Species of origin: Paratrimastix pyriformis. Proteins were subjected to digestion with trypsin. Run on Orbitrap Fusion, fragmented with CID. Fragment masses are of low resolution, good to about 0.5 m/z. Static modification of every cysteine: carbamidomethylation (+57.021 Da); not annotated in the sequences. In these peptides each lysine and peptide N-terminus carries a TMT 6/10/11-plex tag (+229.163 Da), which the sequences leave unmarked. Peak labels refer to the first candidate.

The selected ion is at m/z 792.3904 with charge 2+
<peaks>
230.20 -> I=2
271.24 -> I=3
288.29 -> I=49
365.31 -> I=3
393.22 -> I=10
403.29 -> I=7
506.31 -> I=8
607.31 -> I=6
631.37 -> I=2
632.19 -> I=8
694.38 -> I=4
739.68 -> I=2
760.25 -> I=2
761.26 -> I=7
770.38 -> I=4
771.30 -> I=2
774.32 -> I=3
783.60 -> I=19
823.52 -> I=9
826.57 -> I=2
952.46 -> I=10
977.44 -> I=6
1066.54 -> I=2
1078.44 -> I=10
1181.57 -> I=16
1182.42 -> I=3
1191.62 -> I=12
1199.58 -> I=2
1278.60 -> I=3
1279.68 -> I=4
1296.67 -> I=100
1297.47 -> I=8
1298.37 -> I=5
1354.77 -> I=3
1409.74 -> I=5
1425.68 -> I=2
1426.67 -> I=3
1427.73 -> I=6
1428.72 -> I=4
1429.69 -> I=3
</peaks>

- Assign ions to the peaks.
  271.24  y2-NH3
288.29  y2
365.31  a1
393.22  b1
403.29  y3
506.31  b2
607.31  b3
632.19  y5
694.38  b4
761.26  y6
783.60  precursor-H2O 2+
823.52  b5
952.46  b6
977.44  y8
1066.54  b7
1078.44  y9
1181.57  b8
1182.42  b8 M+1
1191.62  y10
1278.60  b9-H2O
1279.68  b9-NH3
1296.67  b9
1409.74  b10

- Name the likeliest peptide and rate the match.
  YLTSEENDDIR
Reliability: 99%

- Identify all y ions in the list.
  y2, y3, y5, y6, y8, y9 and y10.

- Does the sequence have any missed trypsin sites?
  No.

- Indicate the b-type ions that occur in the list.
  b1, b2, b3, b4, b5, b6, b7, b8, b9 and b10.

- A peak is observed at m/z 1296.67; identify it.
  mz=1296.67; ion=b9; description=the first 9 residues (YLTSEENDD), charge 1+